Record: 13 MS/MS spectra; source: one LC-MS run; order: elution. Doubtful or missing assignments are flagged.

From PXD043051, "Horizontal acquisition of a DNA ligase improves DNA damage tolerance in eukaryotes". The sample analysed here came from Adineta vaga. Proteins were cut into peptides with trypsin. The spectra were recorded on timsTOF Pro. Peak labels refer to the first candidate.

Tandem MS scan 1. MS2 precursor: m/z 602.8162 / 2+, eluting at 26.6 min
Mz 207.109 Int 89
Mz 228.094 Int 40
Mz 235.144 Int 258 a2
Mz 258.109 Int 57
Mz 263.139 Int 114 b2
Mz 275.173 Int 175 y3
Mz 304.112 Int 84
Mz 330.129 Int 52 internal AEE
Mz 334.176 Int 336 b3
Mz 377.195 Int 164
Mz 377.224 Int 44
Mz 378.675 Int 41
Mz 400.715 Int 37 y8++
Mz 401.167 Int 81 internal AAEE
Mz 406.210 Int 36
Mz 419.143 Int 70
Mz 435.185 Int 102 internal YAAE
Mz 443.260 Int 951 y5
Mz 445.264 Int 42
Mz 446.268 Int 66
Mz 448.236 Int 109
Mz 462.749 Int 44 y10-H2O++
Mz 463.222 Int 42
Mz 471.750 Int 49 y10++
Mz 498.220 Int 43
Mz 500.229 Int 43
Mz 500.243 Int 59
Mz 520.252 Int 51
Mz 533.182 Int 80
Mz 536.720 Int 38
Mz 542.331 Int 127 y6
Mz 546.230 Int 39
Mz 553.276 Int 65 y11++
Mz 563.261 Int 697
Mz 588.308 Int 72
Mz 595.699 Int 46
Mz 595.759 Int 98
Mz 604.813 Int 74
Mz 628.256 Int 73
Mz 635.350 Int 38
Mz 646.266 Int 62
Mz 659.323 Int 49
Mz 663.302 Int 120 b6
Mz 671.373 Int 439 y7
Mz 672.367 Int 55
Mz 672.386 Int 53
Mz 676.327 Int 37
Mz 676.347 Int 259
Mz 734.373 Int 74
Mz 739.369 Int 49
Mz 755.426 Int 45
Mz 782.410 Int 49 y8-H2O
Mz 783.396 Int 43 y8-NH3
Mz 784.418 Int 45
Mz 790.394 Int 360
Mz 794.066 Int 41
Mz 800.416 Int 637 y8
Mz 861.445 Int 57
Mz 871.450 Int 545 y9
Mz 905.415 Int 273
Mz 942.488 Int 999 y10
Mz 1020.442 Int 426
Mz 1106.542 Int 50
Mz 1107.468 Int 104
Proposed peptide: VYAAEEVPAAGK
ID confidence: very high, 99%
Lower-ranked matches: none
Precursor error: +3.6 ppm; Backbone bonds with an ion: 8 of 11; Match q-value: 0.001

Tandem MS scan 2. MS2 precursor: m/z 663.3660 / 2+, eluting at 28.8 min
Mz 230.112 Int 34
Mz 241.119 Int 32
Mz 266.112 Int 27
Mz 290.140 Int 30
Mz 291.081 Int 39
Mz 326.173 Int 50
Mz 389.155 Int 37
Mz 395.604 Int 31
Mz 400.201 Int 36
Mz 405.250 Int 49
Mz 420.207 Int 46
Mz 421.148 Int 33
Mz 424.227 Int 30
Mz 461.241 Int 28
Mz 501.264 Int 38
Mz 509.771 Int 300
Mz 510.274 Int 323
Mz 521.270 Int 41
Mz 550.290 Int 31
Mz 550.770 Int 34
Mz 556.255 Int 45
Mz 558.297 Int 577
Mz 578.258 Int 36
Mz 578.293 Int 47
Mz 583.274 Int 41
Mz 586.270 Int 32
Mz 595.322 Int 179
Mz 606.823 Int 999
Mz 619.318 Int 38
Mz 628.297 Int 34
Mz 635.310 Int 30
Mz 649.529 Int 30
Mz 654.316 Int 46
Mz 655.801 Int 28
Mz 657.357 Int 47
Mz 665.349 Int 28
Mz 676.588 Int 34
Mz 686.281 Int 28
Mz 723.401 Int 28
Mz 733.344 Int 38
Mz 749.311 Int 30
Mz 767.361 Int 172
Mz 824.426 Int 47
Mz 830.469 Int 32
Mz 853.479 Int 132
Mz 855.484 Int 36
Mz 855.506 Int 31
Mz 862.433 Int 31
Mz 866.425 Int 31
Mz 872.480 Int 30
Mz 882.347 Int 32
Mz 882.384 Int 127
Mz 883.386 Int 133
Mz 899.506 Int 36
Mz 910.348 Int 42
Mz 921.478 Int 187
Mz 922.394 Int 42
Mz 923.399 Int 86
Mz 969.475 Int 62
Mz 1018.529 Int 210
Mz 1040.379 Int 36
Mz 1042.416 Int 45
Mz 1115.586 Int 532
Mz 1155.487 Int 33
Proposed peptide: no reliable match

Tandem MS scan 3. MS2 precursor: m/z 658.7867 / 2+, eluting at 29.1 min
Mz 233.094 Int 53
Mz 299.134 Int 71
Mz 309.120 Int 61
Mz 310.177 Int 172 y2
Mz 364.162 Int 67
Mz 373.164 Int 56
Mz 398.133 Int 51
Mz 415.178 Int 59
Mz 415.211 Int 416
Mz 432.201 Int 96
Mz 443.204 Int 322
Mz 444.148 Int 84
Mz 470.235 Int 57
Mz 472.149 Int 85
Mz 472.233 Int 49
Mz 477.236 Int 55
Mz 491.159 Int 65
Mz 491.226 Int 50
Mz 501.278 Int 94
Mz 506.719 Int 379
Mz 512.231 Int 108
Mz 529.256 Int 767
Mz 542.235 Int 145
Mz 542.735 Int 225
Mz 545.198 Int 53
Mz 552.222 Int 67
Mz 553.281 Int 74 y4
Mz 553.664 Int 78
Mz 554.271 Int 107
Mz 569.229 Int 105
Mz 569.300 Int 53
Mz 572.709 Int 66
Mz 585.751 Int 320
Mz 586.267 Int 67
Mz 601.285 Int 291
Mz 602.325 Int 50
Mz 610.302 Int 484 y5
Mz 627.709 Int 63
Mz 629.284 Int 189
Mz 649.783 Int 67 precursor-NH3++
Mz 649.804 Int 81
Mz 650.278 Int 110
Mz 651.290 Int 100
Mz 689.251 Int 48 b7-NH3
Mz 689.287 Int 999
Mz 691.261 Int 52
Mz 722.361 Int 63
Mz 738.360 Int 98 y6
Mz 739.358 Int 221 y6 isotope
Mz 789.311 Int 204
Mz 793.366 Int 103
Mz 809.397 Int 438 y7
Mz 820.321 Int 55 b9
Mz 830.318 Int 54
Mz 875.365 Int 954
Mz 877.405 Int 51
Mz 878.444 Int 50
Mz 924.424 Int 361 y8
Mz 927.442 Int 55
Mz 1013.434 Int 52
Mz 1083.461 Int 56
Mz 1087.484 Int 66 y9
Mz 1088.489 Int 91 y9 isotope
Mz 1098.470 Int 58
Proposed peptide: GGNYDAQGGWYK with an M+1 precursor
ID confidence: moderate, 80%
Lower-ranked matches: GGN[Deamidated]YDAQGGWYK - very low, 20%

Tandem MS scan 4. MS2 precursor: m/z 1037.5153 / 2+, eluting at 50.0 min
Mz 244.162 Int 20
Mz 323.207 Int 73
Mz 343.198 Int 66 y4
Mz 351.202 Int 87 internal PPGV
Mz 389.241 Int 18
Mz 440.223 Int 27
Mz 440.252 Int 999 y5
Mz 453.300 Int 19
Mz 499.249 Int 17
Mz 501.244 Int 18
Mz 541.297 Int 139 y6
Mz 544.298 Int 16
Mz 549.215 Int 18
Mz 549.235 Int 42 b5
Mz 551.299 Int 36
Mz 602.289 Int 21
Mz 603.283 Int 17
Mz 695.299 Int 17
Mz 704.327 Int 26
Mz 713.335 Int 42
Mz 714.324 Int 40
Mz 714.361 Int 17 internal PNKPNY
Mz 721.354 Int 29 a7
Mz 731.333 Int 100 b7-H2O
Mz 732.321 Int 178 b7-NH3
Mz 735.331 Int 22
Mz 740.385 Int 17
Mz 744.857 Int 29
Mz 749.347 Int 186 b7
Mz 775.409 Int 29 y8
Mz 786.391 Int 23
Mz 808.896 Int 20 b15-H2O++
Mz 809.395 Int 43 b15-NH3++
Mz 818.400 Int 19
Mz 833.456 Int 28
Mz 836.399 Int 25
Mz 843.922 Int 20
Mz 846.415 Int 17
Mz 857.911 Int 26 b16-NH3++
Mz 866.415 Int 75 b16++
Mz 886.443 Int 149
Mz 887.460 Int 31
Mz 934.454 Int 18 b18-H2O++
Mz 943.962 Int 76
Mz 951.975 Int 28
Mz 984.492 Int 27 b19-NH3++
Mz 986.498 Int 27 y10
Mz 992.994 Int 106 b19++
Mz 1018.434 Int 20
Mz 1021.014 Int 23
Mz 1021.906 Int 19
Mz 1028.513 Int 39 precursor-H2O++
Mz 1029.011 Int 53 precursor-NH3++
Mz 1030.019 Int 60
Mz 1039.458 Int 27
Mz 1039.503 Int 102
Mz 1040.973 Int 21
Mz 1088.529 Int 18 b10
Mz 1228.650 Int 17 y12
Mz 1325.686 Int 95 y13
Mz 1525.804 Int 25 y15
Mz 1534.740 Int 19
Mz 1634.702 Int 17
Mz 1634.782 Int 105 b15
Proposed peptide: FGNTESLPNKPNYATPPGVA
ID confidence: high, 90%
Lower-ranked matches: none
Precursor error: -0.3 ppm; Backbone bonds with an ion: 9 of 19; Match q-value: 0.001

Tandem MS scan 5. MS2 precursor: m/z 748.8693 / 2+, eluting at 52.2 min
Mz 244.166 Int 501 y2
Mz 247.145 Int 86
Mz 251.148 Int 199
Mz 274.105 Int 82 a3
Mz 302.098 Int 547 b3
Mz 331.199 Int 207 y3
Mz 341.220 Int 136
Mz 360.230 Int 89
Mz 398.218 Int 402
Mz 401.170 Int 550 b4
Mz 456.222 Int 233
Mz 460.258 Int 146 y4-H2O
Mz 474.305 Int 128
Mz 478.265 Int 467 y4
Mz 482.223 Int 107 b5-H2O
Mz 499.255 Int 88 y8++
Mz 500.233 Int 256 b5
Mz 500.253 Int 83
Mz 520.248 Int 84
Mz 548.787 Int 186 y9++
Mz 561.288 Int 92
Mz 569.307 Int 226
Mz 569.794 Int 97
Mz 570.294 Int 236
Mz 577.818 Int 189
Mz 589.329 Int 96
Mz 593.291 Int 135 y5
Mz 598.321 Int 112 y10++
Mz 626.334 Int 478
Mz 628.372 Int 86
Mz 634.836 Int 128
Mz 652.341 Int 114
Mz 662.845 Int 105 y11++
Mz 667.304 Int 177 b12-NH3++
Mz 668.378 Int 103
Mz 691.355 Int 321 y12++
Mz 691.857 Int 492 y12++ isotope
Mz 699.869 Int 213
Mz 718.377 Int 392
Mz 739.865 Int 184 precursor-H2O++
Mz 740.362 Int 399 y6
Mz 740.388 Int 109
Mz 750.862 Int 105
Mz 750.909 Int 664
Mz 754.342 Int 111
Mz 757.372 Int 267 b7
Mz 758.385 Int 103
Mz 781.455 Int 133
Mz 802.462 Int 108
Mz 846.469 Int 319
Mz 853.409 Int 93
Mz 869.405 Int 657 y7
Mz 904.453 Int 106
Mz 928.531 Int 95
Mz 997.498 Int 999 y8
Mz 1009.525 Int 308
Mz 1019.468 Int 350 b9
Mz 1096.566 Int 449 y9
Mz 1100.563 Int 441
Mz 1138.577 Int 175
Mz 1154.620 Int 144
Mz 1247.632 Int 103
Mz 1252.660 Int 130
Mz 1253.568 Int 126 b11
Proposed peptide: N[Deamidated]GEVVKEFDFSPK
ID confidence: very high, 99%
Lower-ranked matches: none
Precursor error: +3.1 ppm; Backbone bonds with an ion: 11 of 12; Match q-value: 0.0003

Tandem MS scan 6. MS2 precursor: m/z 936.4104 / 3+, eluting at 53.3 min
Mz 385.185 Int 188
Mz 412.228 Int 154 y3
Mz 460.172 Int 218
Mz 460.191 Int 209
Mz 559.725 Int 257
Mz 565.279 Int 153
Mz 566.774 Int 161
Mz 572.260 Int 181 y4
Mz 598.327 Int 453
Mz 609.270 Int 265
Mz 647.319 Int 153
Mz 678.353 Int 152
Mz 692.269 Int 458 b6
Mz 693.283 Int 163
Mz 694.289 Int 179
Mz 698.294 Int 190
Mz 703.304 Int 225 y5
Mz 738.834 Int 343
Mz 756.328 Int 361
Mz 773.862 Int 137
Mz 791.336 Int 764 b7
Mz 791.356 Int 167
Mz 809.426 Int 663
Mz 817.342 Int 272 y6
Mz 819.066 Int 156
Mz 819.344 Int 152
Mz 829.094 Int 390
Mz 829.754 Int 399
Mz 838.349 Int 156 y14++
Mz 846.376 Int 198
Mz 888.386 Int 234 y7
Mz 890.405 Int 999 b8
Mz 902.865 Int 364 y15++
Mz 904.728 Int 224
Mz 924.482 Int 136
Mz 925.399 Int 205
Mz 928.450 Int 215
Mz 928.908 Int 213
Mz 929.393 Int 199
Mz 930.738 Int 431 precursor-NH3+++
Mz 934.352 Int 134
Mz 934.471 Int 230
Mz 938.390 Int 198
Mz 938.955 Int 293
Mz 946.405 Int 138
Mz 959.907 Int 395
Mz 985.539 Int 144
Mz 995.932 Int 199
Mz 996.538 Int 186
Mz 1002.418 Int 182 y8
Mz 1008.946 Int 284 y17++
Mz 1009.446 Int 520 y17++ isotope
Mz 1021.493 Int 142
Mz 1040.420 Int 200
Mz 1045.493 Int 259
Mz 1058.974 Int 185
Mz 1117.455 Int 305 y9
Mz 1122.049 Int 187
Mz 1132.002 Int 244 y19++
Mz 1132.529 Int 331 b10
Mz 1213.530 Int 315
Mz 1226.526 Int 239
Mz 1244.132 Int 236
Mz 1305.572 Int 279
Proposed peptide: PTGEC[Carbamidomethyl]FVVLESQEDVDNANMC[Carbamidomethyl]HQK
ID confidence: very high, 99%
Lower-ranked matches: none
Precursor error: +3.5 ppm; Backbone bonds with an ion: 13 of 23; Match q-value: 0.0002

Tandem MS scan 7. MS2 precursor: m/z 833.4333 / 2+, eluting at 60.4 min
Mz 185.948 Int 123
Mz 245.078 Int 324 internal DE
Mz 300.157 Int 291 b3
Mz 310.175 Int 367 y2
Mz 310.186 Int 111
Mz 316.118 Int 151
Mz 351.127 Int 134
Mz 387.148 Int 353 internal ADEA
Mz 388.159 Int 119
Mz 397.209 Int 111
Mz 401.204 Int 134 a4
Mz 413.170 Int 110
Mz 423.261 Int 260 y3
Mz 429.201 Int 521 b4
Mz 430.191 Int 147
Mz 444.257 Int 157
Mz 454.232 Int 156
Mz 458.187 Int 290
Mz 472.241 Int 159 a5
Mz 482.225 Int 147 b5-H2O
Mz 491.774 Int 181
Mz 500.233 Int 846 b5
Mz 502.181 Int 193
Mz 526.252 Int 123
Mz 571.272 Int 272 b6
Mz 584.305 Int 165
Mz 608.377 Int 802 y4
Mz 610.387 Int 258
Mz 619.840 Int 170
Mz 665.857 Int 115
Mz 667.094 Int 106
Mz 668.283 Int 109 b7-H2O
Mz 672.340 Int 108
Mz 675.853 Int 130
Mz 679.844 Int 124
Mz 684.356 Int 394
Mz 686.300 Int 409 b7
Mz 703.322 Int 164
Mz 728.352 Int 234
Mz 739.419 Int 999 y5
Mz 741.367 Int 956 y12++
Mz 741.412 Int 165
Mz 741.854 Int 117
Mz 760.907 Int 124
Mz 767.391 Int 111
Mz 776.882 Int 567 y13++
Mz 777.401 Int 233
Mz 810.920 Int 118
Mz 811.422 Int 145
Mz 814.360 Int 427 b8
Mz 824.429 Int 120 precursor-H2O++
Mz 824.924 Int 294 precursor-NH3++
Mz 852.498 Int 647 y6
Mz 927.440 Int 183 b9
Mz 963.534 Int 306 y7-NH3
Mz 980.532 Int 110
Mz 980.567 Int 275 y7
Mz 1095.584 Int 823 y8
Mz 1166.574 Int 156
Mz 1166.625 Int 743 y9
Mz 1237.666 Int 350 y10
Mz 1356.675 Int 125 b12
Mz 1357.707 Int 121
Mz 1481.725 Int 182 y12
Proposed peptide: LADEAADQIMK[Carbamidomethyl]LYK
ID confidence: moderate, 75%
Lower-ranked matches: none

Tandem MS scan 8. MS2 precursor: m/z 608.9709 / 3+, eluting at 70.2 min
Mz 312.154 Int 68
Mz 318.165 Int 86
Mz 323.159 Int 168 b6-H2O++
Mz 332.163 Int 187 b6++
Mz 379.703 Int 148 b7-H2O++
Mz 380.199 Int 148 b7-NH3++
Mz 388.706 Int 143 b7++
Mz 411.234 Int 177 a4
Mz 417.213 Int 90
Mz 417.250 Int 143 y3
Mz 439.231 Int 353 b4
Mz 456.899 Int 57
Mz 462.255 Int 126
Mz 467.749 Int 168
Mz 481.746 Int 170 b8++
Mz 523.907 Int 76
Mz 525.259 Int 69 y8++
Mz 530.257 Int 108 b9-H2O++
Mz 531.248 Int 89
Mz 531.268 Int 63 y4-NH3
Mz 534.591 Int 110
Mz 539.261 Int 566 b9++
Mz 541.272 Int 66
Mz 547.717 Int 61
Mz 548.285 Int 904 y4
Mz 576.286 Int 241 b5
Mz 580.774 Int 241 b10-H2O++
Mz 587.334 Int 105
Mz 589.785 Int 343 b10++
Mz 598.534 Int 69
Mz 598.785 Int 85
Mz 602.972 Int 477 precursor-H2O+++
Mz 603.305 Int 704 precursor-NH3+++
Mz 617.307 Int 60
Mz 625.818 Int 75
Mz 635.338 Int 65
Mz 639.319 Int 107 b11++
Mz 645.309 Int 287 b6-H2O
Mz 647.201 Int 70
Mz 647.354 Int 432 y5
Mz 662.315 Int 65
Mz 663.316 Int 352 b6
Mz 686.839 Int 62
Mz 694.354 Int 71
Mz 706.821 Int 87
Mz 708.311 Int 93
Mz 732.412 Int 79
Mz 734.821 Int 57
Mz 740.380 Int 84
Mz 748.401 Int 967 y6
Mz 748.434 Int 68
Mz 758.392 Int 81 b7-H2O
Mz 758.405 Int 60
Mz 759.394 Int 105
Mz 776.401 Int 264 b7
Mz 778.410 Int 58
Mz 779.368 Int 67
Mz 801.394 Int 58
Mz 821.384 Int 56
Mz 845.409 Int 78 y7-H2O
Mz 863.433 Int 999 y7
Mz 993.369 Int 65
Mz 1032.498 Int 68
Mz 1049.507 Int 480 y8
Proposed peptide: QT[Dehydrated]NLHSLWDTVMIER
ID confidence: low, 55%
Lower-ranked matches: QTNLHS[Dehydrated]LWDTVMIER - very low, 30%

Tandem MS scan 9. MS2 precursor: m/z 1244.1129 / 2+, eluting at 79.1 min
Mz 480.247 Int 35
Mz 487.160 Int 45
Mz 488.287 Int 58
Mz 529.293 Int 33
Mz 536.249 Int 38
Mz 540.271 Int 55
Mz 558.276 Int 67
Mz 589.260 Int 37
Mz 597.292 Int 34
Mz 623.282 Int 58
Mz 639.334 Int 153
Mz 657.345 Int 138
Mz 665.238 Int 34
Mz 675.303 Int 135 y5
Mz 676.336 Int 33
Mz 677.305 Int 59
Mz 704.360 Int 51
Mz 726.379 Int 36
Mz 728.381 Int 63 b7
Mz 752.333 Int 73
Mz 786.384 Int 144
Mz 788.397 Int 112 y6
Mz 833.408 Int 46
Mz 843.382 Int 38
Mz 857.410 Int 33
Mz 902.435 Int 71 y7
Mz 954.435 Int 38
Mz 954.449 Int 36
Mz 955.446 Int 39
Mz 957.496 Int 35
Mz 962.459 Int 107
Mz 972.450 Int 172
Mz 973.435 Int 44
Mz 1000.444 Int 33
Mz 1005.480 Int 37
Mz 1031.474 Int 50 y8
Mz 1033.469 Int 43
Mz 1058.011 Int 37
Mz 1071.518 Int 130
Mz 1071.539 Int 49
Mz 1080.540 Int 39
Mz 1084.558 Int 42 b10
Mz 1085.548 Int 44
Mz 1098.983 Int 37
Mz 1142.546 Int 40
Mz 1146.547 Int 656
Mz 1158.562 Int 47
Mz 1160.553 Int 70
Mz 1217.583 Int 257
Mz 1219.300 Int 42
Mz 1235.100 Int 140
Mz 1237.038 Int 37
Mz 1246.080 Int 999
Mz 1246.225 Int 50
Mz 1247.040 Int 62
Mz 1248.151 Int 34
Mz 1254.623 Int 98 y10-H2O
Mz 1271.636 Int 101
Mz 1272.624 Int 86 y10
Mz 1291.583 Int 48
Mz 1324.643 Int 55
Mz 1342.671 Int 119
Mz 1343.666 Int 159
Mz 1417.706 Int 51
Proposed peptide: AVAMLNQDIQELQENLQEENR with an M+2 precursor
ID confidence: high, 85%
Lower-ranked matches: none
Backbone bonds with an ion: 7 of 20; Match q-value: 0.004

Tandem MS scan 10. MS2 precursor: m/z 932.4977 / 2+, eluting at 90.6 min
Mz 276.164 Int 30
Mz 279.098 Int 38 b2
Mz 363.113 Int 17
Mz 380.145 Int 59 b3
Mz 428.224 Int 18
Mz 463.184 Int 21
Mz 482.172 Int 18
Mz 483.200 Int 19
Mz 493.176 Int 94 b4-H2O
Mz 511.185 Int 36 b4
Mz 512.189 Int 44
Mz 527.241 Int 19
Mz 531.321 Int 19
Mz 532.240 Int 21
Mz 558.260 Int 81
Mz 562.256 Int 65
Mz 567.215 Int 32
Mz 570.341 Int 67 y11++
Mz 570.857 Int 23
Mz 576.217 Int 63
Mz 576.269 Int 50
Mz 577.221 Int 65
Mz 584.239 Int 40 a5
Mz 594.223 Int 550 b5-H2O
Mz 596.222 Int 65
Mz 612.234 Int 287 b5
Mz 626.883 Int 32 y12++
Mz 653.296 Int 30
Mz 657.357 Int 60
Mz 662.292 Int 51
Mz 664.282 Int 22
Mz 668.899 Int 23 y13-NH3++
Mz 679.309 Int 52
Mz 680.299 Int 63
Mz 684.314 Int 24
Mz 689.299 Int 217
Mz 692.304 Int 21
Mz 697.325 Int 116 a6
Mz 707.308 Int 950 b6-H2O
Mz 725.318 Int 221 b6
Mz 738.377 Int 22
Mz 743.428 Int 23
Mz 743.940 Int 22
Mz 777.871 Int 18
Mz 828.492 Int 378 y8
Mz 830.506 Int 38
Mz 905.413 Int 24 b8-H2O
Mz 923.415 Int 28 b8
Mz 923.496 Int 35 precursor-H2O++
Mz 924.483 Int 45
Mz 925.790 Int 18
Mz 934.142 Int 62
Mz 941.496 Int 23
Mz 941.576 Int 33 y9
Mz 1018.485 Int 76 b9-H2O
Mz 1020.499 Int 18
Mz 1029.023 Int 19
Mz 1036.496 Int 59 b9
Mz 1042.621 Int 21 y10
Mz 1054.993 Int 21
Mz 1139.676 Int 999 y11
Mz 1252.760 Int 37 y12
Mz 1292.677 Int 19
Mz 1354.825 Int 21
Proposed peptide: DYTMTIPTLPALGSLTR[Methyl]
ID confidence: low, 50%
Lower-ranked matches: none

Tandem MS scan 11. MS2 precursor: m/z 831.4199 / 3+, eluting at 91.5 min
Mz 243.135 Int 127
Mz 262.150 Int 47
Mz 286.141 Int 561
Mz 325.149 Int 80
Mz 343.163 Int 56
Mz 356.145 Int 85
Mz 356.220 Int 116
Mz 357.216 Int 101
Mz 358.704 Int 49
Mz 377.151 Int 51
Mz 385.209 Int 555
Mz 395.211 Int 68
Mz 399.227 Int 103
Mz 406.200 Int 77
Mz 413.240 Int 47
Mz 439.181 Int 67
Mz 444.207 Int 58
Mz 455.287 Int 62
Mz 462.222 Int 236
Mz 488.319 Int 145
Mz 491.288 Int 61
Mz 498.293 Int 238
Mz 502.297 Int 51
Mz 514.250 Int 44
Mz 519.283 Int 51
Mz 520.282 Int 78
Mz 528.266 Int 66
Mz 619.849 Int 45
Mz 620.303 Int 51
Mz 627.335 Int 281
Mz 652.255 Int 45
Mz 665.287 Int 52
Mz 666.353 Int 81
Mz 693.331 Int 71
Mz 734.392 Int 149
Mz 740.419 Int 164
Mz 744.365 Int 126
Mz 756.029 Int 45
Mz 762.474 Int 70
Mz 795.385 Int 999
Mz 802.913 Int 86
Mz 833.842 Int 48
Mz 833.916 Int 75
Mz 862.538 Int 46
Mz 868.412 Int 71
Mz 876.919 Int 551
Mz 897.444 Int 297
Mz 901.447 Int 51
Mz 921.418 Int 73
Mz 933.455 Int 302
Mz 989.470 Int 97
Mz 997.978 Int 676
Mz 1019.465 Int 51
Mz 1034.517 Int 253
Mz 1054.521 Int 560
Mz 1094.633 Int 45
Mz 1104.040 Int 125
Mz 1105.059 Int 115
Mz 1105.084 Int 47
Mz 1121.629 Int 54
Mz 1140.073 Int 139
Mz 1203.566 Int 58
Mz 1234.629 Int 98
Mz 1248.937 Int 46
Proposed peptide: unknown

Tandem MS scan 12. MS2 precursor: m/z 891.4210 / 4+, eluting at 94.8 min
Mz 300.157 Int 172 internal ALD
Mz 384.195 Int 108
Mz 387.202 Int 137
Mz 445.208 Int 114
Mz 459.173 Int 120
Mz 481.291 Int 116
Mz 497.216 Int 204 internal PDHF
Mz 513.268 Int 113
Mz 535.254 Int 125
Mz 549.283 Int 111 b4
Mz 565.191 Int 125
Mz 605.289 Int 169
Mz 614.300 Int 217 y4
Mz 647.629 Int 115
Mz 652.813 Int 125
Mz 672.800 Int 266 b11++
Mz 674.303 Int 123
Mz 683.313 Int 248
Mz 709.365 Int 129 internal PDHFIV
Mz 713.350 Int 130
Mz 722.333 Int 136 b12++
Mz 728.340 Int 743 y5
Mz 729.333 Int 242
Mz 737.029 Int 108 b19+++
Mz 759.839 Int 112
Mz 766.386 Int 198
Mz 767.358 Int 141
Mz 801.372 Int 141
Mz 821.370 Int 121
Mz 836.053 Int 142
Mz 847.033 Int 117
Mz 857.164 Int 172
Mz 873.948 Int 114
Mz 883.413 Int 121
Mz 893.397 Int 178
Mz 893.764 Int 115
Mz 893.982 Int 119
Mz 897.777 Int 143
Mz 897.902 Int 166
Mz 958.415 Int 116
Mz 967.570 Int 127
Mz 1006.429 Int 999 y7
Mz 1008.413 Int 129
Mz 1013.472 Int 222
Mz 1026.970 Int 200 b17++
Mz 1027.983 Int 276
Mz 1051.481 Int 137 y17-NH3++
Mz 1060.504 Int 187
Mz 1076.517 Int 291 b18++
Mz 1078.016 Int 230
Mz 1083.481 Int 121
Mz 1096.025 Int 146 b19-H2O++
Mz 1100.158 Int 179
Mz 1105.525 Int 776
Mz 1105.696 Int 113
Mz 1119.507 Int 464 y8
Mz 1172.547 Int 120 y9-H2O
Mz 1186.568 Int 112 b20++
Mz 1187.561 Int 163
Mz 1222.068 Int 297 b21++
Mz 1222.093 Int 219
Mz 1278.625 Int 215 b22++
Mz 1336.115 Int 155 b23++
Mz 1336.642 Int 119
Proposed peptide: C[Carbamidomethyl]IFKPDYSGFEVPDHFIVGYALDYNEYFR with an M+1 precursor
ID confidence: high, 90%
Lower-ranked matches: none
Backbone bonds with an ion: 12 of 28; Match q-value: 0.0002

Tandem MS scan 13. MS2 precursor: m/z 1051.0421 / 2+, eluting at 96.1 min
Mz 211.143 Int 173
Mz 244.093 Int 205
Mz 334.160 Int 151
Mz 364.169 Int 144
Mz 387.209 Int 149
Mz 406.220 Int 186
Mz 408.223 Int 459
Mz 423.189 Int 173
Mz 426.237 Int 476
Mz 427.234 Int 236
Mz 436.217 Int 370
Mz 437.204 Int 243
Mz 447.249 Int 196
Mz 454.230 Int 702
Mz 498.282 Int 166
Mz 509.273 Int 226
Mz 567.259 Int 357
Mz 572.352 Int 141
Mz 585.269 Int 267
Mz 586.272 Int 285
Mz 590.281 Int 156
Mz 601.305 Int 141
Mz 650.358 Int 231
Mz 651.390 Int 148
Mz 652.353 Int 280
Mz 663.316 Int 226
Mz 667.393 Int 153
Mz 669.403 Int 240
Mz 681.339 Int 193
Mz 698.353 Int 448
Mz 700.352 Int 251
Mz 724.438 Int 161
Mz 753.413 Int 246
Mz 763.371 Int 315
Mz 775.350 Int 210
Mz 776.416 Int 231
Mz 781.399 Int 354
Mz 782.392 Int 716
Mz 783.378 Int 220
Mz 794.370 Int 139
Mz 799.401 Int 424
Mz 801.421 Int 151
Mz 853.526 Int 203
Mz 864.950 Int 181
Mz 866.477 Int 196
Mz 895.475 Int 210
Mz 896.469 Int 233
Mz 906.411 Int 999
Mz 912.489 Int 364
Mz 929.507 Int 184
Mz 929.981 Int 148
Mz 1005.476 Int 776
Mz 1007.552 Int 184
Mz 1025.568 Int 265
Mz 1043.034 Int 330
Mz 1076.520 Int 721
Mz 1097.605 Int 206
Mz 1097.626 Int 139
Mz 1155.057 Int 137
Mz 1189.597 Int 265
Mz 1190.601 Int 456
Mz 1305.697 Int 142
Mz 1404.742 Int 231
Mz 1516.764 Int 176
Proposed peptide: unassigned